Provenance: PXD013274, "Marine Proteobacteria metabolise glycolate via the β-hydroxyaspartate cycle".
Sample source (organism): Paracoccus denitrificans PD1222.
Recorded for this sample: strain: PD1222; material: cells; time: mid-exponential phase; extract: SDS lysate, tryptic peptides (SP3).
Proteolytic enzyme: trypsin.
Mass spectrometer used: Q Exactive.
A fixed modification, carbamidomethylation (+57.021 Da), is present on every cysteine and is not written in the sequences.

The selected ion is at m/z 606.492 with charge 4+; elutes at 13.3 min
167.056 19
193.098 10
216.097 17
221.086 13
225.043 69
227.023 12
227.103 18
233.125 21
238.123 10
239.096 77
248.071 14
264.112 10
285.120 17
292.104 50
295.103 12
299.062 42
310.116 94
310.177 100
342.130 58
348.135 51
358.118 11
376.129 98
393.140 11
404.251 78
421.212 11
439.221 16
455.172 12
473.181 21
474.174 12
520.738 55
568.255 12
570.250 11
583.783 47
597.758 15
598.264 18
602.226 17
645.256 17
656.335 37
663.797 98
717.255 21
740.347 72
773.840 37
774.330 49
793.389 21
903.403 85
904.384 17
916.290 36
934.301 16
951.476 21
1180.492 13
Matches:
- TGGCPEDCGYCSQSAHHDTGVK | 0.99
Chemical formula: C95H143N31O38S3
Calculated mass: 2421.9372 Da
Cleavages seen: 13 of 21
Protein: Biotin synthase 1 (bioB1, A1B1Z0)
Location: 49-70
Protein's organism: Paracoccus denitrificans
Labelled peaks:
167.056 19 unassigned
193.098 10 unassigned
216.097 17 b3+
221.086 13 unassigned
225.043 69 unassigned
227.023 12 unassigned
227.103 18 unassigned
233.125 21 unassigned
238.123 10 unassigned
239.096 77 unassigned
248.071 14 unassigned
264.112 10 unassigned
285.120 17 unassigned
292.104 50 unassigned
295.103 12 unassigned
299.062 42 unassigned
310.116 94 unassigned
310.177 100 unassigned
342.130 58 internal PED
348.135 51 a4+
358.118 11 b4-H2O+
376.129 98 b4+
393.140 11 unassigned
404.251 78 y4+
421.212 11 unassigned
439.221 16 unassigned
455.172 12 b5-H2O+
473.181 21 b5+
474.174 12 unassigned
520.738 55 unassigned
568.255 12 unassigned
570.250 11 unassigned
583.783 47 y11++
597.758 15 unassigned
598.264 18 unassigned
602.226 17 b6+
645.256 17 unassigned
656.335 37 y6+
663.797 98 y12++
717.255 21 b7+
740.347 72 unassigned
773.840 37 y14++
774.330 49 unassigned
793.389 21 y7+
903.403 85 unassigned
904.384 17 unassigned
916.290 36 b9-H2O+
934.301 16 b9+
951.476 21 y9+
1180.492 13 unassigned